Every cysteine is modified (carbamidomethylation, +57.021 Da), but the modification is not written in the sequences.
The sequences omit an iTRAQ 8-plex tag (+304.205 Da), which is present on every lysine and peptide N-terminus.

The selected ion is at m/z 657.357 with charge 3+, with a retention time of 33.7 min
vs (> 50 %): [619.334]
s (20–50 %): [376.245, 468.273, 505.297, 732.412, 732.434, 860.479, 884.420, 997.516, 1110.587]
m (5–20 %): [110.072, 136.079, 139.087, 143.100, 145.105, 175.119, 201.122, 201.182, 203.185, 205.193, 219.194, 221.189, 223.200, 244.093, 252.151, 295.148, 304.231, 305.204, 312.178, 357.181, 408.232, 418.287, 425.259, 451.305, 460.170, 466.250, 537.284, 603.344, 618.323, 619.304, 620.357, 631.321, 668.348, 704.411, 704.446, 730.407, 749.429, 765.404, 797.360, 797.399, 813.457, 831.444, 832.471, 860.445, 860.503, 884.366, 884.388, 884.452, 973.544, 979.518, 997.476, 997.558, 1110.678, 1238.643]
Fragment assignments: 110.072 (Imm-H), 175.119 (y(1)), 201.122 (LS internal), 244.093 (EN internal), 295.148 (y(2)-NH3), 312.178 (y(2)), 376.245 (b(1)), 408.232 (y(3)-NH3), 425.259 (y(3)), 460.170 (SENE internal), 505.297 (b(2)), 537.284 (y(4)-NH3), 619.334 (b(3)), 668.348 (y(5)), 732.412 (b(4)), 797.399 (y(6)), 860.479 (b(5)), 884.420 (y(7)), 973.544 (b(6)), 997.516 (y(8)), 1110.587 (y(9)), 1238.643 (y(10))
Peptide call: AENLQLLSENELHR (99%)
Modified residues: only the fixed ones | Chemical formula: C77[13C]7H140N25[15N]O28 | Monoisotopic mass: 1969.0536 Da | Measured neutral mass: 1969.049 Da

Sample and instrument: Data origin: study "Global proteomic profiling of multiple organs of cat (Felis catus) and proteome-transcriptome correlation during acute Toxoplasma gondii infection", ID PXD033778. Sample origin: Felis catus. Recorded for this sample: time: 7 days post-infection. The peptides result from digestion with trypsin. Mass spectrometer: TripleTOF 5600.